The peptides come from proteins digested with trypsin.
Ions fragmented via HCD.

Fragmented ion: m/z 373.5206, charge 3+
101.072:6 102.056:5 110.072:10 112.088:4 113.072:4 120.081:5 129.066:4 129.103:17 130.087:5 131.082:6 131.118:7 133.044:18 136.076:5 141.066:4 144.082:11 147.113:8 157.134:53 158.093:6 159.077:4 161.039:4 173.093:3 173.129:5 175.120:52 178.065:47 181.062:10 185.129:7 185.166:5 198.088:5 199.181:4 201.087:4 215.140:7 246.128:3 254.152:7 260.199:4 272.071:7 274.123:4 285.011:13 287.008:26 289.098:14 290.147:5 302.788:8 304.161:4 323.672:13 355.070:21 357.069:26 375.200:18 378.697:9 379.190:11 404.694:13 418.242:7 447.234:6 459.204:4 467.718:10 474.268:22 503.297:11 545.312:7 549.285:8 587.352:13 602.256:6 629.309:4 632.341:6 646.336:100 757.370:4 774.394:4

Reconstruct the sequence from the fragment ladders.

For precursor m/z 373.5206 and charge 3+: neutral mass 1117.540 Da.

Take water plus a proton (19.018) as the start and read the y series from the C-terminus:
y1 175.120: +156.102 = R
y2 290.147: +115.027 = D
y3 418.242: +128.095 = K
y4 549.285: +131.043 = M
y5 646.336: +97.051 = P
y6 774.394: +128.058 = Q
Remaining mass between the last y ion and MH+: 344.15 = a stretch of undetermined residues

So far the sequence reads (344.15 Da)QPMKDR, with masses in place of the unread parts.

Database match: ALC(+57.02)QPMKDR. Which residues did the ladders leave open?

Gap 344.15 -> ALC(+57.02) (344.152)
Whole peptide: calculated 1117.537 Da, measured 1117.540.

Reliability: high
Peak annotations: 101.07: imm(Q), 112.09: imm(R-17), 133.04: imm(C(cam)), 157.13: a2, 158.09: y1-17, 175.12: y1, 185.13: b2, 290.15: y2, 323.67: y5^2, 378.70: y6-18^2, 379.19: y6-17^2, 418.24: y3, 459.20: y7-17^2, 467.72: y7^2, 549.29: y4, 629.31: y5-17, 646.34: y5, 757.37: y6-17, 774.39: y6